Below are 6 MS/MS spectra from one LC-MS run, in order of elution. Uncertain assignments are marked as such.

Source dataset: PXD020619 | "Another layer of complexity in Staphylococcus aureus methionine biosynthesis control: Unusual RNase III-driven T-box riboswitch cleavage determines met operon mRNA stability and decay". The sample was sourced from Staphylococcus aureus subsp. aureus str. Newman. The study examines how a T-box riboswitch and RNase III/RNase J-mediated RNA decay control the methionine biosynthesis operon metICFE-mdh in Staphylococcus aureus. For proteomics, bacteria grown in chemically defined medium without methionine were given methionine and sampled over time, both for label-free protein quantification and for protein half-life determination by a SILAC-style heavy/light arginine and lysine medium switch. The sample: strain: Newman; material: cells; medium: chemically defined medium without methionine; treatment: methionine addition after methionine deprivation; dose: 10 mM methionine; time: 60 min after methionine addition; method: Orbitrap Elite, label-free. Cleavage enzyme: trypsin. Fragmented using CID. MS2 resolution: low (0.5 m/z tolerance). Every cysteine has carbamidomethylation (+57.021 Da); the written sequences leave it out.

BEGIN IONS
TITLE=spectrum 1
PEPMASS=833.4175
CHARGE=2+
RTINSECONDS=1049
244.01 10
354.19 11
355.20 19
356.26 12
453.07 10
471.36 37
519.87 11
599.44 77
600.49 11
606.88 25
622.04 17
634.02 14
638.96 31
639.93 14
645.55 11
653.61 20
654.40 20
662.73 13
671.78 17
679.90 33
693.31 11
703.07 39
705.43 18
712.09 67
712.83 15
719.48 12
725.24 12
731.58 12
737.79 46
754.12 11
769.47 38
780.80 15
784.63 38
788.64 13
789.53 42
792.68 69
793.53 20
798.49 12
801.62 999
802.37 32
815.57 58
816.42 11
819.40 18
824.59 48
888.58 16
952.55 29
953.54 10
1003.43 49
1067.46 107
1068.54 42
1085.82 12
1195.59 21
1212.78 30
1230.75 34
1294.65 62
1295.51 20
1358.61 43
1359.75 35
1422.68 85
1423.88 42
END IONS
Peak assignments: 471.36 y(4), 599.44 y(5), 600.49 y(5) 13C, 789.53 b(7), 824.59 precursor-H2O^2, 952.55 b(8), 953.54 b(8) 13C, 1067.46 b(9), 1068.54 b(9) 13C, 1195.59 b(10), 1294.65 b(11), 1295.51 b(11) 13C, 1422.68 b(12), 1423.88 b(12) 13C
Proposed peptide: GM[Oxidation]VREEAYDKVQPK [confident]
Elemental formula: C71H116N20O24S; Organism: Staphylococcus aureus

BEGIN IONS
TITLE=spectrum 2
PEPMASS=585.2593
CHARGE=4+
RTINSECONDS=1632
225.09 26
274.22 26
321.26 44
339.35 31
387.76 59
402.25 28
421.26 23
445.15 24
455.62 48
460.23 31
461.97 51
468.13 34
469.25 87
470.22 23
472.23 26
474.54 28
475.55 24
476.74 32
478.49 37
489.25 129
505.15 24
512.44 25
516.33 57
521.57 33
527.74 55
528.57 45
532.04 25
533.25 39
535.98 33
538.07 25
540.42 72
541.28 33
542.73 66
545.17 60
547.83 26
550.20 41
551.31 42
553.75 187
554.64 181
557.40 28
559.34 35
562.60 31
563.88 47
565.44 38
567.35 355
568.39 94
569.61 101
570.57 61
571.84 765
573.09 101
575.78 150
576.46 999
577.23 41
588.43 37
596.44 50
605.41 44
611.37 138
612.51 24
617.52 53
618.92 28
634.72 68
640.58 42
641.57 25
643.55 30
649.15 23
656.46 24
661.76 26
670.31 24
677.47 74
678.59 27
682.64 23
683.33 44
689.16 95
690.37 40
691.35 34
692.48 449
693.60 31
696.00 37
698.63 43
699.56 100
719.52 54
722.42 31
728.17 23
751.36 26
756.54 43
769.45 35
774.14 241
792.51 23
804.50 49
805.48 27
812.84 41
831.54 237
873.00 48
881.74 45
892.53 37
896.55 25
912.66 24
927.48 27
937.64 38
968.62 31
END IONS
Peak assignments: 225.09 b(2), 274.22 y(2), 402.25 y(3), 489.25 y(4), 576.46 y(5), 677.47 y(6), 678.59 y(6) 13C, 689.16 b(18)^3, 692.48 b(12)^2, 699.56 y(18)-H2O^3, 774.14 b(13)^2, 792.51 y(7), 831.54 b(14)^2
Proposed peptide: SHGYEHHGFTTEYDTSSQVR [confident]
Elemental formula: C100H140N30O36; Organism: Staphylococcus aureus

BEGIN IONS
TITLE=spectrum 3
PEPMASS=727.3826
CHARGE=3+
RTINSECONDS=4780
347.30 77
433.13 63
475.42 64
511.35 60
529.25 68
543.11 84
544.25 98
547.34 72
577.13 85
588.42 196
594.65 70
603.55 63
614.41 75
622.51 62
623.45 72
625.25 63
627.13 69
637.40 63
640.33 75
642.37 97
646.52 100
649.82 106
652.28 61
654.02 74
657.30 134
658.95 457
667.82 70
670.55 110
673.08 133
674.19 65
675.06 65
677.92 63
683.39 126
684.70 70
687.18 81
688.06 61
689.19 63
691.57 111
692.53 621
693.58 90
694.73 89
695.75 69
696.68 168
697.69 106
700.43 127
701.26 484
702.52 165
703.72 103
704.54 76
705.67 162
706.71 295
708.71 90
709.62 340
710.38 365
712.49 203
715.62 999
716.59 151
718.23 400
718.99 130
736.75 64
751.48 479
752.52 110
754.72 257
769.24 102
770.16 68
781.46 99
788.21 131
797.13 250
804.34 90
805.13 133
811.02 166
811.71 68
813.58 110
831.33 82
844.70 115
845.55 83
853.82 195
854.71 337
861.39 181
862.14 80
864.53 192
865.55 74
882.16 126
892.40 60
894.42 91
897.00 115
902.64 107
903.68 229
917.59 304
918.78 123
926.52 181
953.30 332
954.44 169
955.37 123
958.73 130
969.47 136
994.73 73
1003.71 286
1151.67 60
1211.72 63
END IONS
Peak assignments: 347.30 y(3), 475.42 y(4), 544.25 b(9)^2, 547.34 y(10)^2, 588.42 y(5), 623.45 b(11)^2, 658.95 b(12)^2, 700.43 b(6)-NH3, 715.62 b(13)^2, 751.48 y(6), 752.52 y(6) 13C, 797.13 b(14)^2, 864.53 y(7), 865.55 y(7) 13C, 917.59 b(16)^2, 953.30 b(17)^2, 958.73 b(8), 1003.71 b(18)^2
Proposed peptide: KLVDM[Oxidation]NQIETGAIYIQATR [confident]
Elemental formula: C94H158N26O31S; Organism: Staphylococcus aureus

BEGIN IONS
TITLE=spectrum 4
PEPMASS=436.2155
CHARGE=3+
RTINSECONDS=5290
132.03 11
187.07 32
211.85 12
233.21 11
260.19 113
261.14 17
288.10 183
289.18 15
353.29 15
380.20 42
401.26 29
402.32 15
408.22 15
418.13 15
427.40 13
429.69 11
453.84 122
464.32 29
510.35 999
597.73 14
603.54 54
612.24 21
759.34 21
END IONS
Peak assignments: 260.19 a(2), 288.10 b(2), 380.20 y(6)^2, 401.26 b(3), 453.84 y(7)^2, 510.35 y(8)^2, 603.54 y(9)^2, 612.24 y(5), 759.34 y(6)
Proposed peptide: TWLFFGDQHR [confident]
Elemental formula: C62H83N17O15; Organism: Staphylococcus aureus

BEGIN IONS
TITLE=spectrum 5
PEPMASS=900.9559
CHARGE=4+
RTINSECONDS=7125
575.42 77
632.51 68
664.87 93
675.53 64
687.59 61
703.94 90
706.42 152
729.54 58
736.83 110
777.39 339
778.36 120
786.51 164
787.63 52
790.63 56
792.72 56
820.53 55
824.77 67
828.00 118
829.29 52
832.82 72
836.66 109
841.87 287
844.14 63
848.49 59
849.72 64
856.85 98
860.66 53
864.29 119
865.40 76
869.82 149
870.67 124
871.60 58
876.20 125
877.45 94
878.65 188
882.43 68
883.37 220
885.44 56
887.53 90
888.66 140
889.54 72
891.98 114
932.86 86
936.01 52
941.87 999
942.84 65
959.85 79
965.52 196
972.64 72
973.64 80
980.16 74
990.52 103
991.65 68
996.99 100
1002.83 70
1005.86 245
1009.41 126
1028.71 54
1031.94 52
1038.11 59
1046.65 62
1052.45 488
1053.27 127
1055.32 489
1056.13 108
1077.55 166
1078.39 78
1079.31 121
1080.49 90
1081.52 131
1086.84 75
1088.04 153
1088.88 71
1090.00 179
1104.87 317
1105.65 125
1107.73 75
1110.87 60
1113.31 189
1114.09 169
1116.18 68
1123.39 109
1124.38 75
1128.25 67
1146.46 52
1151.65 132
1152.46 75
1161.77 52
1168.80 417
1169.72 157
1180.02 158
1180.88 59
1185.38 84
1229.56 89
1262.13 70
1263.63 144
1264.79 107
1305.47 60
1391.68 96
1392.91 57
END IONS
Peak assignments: 703.94 y(14)^2, 829.29 b(8), 891.98 y(17)^2, 941.87 y(18)^2, 1052.45 b(30)^3, 1104.87 y(21)^2 or b(32)^3, 1151.65 b(11)-NH3, 1152.46 b(11)-NH3 13C, 1168.80 y(22)^2
Proposed peptide: DTNGQLTVPKNPQKVVVFDNGSLDTMDALGVGDR [leaning]

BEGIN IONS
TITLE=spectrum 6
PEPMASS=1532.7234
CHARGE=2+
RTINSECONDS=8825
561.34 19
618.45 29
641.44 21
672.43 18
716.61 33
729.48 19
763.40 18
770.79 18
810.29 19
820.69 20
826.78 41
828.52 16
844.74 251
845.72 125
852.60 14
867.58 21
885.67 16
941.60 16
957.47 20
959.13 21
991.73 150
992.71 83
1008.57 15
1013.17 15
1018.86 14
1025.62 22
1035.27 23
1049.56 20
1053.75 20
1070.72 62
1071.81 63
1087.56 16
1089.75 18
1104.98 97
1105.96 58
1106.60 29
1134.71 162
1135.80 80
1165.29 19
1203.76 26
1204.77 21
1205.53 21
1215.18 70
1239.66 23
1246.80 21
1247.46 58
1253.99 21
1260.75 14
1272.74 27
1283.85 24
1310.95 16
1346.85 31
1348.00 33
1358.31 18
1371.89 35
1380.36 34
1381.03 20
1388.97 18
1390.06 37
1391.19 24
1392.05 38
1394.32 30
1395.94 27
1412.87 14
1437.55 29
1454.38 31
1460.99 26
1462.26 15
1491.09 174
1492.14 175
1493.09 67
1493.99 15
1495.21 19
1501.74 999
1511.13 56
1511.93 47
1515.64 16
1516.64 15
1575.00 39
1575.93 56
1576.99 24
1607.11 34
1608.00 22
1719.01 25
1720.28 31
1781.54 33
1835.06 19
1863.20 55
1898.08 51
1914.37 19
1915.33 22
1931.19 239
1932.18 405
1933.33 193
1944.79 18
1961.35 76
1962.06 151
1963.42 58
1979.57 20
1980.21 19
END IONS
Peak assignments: 826.78 y(8)-H2O, 844.74 y(8), 845.72 y(8) 13C, 867.58 b(7)-NH3, 991.73 y(9), 992.71 y(9) 13C, 1104.98 y(10), 1105.96 y(10) 13C, 1134.71 b(9), 1135.80 b(9) 13C, 1203.76 a(10), 1346.85 b(11), 1390.06 y(12), 1391.19 y(12) 13C, 1491.09 y(13), 1492.14 y(13) 13C, 1575.00 b(13), 1931.19 y(17)
Proposed peptide: IEESDM[Oxidation]YLHPDLDTWVIFPWTAGQGK [fairly confident]
Elemental formula: C141H202N32O43S